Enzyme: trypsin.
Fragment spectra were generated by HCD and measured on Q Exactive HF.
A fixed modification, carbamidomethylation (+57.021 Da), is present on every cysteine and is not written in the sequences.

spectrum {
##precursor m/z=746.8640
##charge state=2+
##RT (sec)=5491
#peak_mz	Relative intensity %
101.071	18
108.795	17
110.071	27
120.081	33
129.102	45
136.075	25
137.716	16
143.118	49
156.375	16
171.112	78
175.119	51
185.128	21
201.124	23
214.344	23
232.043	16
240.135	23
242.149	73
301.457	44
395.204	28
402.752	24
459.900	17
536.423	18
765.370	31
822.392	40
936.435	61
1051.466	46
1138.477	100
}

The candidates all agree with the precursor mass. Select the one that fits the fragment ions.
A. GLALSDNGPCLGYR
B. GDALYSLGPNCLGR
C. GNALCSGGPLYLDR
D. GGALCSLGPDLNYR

Answer: A
The number of matched b and y ions is 8 for A, 1 for B, 1 for C and 1 for D.

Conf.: 0.99
Ions assigned: 136.08 immonium Y | 143.12 a2 | 171.11 b2 | 175.12 y1 | 185.13 internal-LA | 201.12 internal-LS | 242.15 b3 | 395.20 y3 | 765.37 y6 | 822.39 y7 | 936.44 y8 | 1051.47 y9